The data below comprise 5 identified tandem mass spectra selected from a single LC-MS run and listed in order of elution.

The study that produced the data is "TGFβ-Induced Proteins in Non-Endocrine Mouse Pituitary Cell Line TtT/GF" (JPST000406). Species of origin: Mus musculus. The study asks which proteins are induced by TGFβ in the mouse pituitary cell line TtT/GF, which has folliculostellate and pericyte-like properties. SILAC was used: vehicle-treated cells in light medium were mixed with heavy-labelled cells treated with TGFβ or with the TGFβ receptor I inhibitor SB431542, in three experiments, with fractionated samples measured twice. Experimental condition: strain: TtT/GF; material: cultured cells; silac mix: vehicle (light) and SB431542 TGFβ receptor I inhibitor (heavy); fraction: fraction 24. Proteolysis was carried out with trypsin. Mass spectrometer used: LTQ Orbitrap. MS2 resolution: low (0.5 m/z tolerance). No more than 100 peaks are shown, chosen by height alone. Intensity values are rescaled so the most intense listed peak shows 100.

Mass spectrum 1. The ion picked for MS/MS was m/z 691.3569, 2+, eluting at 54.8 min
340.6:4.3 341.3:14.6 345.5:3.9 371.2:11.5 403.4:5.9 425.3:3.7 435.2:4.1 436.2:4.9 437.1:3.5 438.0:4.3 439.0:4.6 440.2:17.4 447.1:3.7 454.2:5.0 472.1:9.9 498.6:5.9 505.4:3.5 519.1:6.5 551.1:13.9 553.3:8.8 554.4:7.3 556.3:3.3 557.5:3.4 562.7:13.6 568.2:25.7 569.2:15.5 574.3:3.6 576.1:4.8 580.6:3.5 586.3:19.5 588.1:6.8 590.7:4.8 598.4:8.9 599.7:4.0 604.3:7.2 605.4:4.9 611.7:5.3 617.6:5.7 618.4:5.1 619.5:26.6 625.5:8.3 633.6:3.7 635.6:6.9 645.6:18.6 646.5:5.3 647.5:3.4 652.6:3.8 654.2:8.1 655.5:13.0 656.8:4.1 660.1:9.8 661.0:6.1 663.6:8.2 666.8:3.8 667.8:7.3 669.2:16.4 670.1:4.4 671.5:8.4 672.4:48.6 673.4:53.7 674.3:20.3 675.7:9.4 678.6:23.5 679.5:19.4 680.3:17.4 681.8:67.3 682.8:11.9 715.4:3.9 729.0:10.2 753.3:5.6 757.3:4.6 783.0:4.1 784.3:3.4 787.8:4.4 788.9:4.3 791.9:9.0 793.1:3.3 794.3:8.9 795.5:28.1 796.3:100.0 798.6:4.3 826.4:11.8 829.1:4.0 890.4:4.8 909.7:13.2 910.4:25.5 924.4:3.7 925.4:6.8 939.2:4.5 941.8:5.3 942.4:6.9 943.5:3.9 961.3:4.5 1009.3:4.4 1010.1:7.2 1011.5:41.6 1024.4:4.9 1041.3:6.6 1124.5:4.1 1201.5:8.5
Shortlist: {"GSIITNPC[+57.0215]VVC[+57.0215]R[+6.0201]": "99%"}
Elemental formula: C50[13C]6H98N18O18S2 | Calculated monoisotopic mass: 1380.6949 Da | Precursor mass error: +3.1 ppm | Matched intensity: 31% | Bonds covered: 7 of 11
Matched peaks:
796.3 → y6
1011.5 → y8
619.5 → y10(2+)
568.2 → b6-H2O
910.4 → y7
586.3 → b6
440.2 → y3
562.7 → y9(2+)
826.4 → b8-NH3
371.2 → b4
1201.5 → b11
942.4 → b9
925.4 → b9-NH3
454.2 → b5-H2O
1024.4 → b10-NH3
1124.5 → y9
943.5 → b9 iso1
924.4 → b9-H2O

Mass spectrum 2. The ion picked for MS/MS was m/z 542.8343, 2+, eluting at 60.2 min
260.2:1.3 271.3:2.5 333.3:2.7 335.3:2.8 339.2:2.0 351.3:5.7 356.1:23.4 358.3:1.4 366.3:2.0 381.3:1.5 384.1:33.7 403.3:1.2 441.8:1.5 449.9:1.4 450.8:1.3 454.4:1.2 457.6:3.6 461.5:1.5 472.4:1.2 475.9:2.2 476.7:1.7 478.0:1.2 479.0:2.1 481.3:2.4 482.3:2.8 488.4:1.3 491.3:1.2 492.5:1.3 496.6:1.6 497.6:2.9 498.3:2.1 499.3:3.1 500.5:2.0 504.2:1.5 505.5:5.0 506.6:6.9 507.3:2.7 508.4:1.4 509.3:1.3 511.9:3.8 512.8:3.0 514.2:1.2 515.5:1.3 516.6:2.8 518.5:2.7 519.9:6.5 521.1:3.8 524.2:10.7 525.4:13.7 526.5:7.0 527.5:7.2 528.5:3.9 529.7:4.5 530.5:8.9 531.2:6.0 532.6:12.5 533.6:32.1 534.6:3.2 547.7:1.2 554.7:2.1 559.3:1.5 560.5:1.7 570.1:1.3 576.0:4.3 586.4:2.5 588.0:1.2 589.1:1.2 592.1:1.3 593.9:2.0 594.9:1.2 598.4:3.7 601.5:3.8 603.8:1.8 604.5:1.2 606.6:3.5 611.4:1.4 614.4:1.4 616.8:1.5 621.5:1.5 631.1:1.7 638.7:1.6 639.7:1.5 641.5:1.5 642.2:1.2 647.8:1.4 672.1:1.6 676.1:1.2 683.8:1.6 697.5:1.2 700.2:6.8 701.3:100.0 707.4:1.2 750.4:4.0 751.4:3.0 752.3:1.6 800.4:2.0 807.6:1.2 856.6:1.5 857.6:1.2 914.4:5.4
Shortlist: {"GIGGVPGVLGPR[+6.0201]": "99%"}
Elemental formula: C42[13C]6H83N15O13 | Calculated monoisotopic mass: 1083.6496 Da | Precursor mass error: +4.1 ppm | Matched intensity: 45% | Bonds covered: 5 of 11
Matched peaks:
701.3 → y7
384.1 → b5
533.6 → p-H2O(2+)
356.1 → a5
914.4 → y10
750.4 → b9
335.3 → y3
481.3 → b6
800.4 → y8

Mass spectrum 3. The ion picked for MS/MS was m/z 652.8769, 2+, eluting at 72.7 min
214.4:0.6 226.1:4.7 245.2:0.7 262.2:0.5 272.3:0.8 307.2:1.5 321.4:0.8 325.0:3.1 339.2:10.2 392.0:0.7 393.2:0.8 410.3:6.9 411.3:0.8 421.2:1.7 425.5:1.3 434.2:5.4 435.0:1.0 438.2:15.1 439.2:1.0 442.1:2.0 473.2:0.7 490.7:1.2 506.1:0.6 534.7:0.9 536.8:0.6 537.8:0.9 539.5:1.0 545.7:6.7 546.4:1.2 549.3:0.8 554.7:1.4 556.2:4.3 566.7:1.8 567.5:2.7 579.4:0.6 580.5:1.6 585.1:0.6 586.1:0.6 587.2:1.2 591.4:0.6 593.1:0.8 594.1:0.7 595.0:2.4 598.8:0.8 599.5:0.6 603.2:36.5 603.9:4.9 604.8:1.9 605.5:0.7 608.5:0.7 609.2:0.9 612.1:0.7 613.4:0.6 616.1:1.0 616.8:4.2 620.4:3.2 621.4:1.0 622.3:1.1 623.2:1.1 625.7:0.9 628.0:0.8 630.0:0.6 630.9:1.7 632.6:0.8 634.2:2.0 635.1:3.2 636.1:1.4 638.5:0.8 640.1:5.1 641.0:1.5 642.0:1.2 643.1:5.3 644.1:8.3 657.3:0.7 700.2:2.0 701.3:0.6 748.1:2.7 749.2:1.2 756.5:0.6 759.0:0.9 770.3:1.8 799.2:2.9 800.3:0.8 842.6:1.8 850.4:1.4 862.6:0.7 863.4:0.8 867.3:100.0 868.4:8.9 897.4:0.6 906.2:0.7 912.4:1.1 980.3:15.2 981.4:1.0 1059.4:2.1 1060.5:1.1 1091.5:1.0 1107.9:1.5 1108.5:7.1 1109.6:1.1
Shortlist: {"VPQLPITNFNR[+6.0201]": "99%"}
Elemental formula: C53[13C]6H95N17O16 | Calculated monoisotopic mass: 1303.7344 Da | Precursor mass error: +3.7 ppm | Matched intensity: 67% | Bonds covered: 6 of 10
Matched peaks:
867.3 → y7
603.2 → y10(2+)
980.3 → y8
438.2 → b4
868.4 → y7 iso1
644.1 → p-H2O(2+)
1108.5 → y9
410.3 → a4
545.7 → y9-H2O(2+)
434.2 → y7(2+)
640.1 → y5-NH3
556.2 → y4
620.4 → a6
325.0 → b3
442.1 → y3
641.0 → y5-NH3 iso1
1109.6 → y9 iso1
439.2 → b4 iso1
981.4 → y8 iso1

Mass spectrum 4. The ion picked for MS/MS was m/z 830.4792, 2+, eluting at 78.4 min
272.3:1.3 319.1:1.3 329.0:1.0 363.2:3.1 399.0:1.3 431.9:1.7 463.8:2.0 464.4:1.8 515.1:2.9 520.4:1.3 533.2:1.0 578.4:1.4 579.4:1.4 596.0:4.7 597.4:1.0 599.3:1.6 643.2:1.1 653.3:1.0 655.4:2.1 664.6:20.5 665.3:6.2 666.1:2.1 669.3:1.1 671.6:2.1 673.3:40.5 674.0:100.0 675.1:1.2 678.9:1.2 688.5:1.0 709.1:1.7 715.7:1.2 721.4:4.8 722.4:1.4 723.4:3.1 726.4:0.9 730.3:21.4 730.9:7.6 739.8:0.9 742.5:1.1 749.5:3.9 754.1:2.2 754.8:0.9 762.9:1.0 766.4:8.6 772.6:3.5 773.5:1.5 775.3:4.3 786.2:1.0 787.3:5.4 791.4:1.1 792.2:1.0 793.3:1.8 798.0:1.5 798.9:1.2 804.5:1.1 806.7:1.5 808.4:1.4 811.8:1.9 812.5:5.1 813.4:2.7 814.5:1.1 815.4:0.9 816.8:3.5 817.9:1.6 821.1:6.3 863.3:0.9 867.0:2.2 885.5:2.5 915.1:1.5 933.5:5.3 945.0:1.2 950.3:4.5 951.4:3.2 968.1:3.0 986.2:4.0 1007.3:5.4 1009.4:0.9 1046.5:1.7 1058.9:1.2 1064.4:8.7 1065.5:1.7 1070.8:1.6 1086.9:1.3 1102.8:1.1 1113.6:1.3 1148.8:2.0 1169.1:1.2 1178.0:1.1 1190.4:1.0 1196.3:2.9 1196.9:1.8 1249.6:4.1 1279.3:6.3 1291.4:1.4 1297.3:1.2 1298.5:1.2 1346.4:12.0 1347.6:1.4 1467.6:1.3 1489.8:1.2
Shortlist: {"ISLPGQMTGTPITPLK[+6.0201]": "99%"}
Elemental formula: C68[13C]6H128N18O22S | Calculated monoisotopic mass: 1658.9373 Da | Precursor mass error: +4.0 ppm | Matched intensity: 49% | Bonds covered: 9 of 15
Matched peaks:
674.0 → y6 or y13(2+)
730.3 → y14(2+)
664.6 → y13-H2O(2+)
1346.4 → y13
1064.4 → y10
1279.3 → b13-H2O
933.5 → y9
596.0 → b6
775.3 → y7
1249.6 → y12
986.2 → b10
363.2 → y3
1196.3 → b12
885.5 → b9
1065.5 → y10 iso1
1347.6 → y13 iso1

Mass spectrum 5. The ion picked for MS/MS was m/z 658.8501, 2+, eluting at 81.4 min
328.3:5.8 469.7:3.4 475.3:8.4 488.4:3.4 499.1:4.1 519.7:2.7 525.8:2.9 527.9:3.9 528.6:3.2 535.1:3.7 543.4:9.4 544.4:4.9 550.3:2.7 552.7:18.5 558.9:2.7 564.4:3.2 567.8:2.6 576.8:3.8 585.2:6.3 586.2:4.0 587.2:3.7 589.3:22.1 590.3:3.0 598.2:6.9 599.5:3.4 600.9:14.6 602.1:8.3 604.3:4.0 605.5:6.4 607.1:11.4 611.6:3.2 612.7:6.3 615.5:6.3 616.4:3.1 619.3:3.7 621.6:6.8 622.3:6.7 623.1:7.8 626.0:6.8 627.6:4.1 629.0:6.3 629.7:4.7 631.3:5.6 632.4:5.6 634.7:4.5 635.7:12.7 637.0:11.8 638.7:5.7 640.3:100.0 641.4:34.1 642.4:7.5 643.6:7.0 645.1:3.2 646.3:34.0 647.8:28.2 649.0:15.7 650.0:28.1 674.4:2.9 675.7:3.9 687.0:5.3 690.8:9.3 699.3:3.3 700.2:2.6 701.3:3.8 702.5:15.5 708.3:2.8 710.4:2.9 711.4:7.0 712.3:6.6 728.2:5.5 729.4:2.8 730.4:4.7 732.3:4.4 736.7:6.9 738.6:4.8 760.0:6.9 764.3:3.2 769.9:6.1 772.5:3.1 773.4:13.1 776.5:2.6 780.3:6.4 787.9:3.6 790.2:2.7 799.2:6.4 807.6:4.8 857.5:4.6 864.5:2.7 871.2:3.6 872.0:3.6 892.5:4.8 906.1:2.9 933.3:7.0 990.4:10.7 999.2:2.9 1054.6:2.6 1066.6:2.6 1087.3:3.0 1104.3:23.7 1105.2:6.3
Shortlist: {"LVNGC[+57.0215]ALNFFR[+6.0201]": "99%"}
Elemental formula: C53[13C]6H91N17O15S | Calculated monoisotopic mass: 1315.6803 Da | Precursor mass error: +4.1 ppm | Matched intensity: 21% | Bonds covered: 7 of 10
Matched peaks:
650.0 → p-H2O(2+)
1104.3 → y9
589.3 → y4
552.7 → y9(2+)
702.5 → y5
773.4 → y6
990.4 → y8
475.3 → y3
598.2 → b6-NH3
1105.2 → y9 iso1
328.3 → y2
590.3 → y4 iso1
710.4 → b7-H2O